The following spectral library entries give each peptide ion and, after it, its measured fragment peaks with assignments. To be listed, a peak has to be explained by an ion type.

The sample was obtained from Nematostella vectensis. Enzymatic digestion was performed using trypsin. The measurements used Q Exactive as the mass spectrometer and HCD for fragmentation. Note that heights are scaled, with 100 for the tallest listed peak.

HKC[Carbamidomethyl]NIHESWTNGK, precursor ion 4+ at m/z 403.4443
129.103	100	y1-H2O
130.087	22	y1-NH3
133.043	3	immonium C(cam)
147.113	25	y1
159.092	23	immonium W
186.125	10	y2-H2O
204.135	14	y2
301.152	6	y3-NH3
318.180	10	y3
395.692	11	b6++
419.227	10	y4
460.213	2	b7++
503.731	6	b8++
653.326	6	b5
692.336	2	y6
Chance of being right: 0.99

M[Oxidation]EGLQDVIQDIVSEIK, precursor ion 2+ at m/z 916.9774
129.103	32	y1-H2O
147.113	23	y1
242.187	15	y2-H2O
249.091	27	a2
260.199	17	y2
270.111	13	b3-CH4SO
277.086	91	b2
334.107	84	b3
383.191	20	b4-CH4SO
419.197	25	a4
447.192	29	b4
476.273	28	y4
931.506	28	y8
1044.593	100	y9
1369.716	16	y12-NH3
1386.748	22	y12
Chance of being right: 0.99

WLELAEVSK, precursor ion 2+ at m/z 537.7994
84.045	7	immonium E-H2O
84.081	11	immonium K-NH3
86.097	100	immonium L/I
102.056	7	immonium E
129.103	33	y1-H2O
130.087	7	y1-NH3
147.113	12	y1
159.092	40	immonium W
234.145	10	y2
258.146	8	y5-H2O++
272.177	35	a2
300.173	5	b2
314.173	6	internal-ELA
333.214	5	y3
429.214	3	b3
443.215	6	internal-ELAE
533.297	10	y5
646.381	10	y6
757.410	7	y7-H2O
775.424	29	y7
888.499	9	y8
Chance of being right: 0.99

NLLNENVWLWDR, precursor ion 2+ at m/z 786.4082
159.092	27	immonium W
175.120	27	y1
199.181	4	internal-LL-CO
200.140	100	a2
226.084	4	internal-NE-H2O
227.177	3	internal-LL
228.135	58	b2
244.092	12	internal-NE
290.147	13	y2
323.208	6	b3-H2O
324.193	2	b3-NH3
341.220	28	b3
357.180	11	internal-LNE
476.227	23	y3
584.314	2	b5
589.310	19	y4
775.390	46	y5
874.458	13	y6
971.484	2	y7-NH3
988.501	20	y7
1117.555	20	y8
1214.565	8	y9-NH3
1231.593	57	y9
1327.648	8	y10-NH3
1344.677	34	y10
Chance of being right: 0.99

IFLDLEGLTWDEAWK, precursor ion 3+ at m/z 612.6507
129.102	35	y1-H2O
130.086	11	y1-NH3
147.113	36	y1
159.092	100	immonium W
201.124	18	internal-LD-CO
215.139	34	internal-LT
229.119	49	internal-LD
233.165	72	a2
245.076	9	internal-DE
261.160	42	b2
300.156	16	internal-LEG
316.116	11	internal-DEA
333.192	12	y2
342.203	9	internal-LDL
376.186	45	internal-FLD
404.231	13	y3
533.274	13	y4
648.300	58	y5
834.382	62	y6
935.432	52	y7
1105.536	10	y9
Chance of being right: 0.99

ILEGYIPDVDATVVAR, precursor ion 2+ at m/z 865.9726
136.076	22	immonium Y
175.119	5	y1
199.181	14	a2
227.176	14	b2
270.182	2	internal-VVA
300.156	5	internal-LEG
334.176	8	internal-GYI
345.220	5	y3
350.135	15	internal-EGY
356.221	3	b3
374.209	5	internal-YIP
413.244	2	b4
463.220	17	internal-LEGY
548.311	13	a5
576.305	15	b5
616.380	9	y6
689.393	2	b6
731.410	2	y7
830.473	8	y8
1042.556	100	y10
1155.646	13	y11
1318.696	2	y12
1319.705	2	y12 isotope
1375.720	9	y13
1504.782	4	y14
Chance of being right: 0.99